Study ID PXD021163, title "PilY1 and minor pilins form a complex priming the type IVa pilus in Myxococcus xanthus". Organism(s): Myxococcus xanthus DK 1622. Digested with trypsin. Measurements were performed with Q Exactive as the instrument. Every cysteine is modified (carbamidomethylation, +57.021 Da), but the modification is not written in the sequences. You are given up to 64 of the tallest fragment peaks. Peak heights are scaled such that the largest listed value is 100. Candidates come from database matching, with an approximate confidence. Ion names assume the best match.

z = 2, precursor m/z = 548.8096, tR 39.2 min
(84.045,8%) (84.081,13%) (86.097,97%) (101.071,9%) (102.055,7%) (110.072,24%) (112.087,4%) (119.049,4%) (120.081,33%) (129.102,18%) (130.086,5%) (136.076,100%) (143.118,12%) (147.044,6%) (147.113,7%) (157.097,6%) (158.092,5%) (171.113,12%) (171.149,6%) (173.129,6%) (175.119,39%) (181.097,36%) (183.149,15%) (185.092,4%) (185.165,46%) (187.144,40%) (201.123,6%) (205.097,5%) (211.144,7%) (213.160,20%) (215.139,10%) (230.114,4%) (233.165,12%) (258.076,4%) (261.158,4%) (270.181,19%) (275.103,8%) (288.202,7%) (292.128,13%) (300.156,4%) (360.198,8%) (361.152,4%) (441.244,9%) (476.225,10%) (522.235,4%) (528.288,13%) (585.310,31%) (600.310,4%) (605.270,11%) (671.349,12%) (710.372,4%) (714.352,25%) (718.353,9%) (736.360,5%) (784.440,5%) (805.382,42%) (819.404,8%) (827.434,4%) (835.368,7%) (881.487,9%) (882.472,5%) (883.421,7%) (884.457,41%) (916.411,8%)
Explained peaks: y1 = 175.12 | y3 = 360.20 | y5 = 528.29 | y6 = 585.31 | y7 = 714.35 | y8 = 827.43 | y9 = 884.46 | b2 = 213.16 | b3 = 270.18 | y1-17 = 158.09 | a2 = 185.17 | int GLE = 300.16 | Imm-E-18 = 84.05 | Imm-L/I = 86.10 | Imm-Q = 101.07 | Imm-E = 102.06 | Imm-R-17 = 112.09
Peptide: VLGLEGPAQGR
Confidence: firm
Molecular formula: C47H81N15O15
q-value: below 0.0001
Protein: histidine kinase (cheA4, Q1D8X0)
Protein positions: 28-38
Observed mass: 1095.605 Da
Residues the ladder does not order: V1-L2, P7-A8, Q9-G10
Another precursor seems to contribute: YQSIEWDR (2+), giving b2 = 292.13 | y3 = 476.23 | y4 = 605.27 | y5 = 718.35 | y6 = 805.38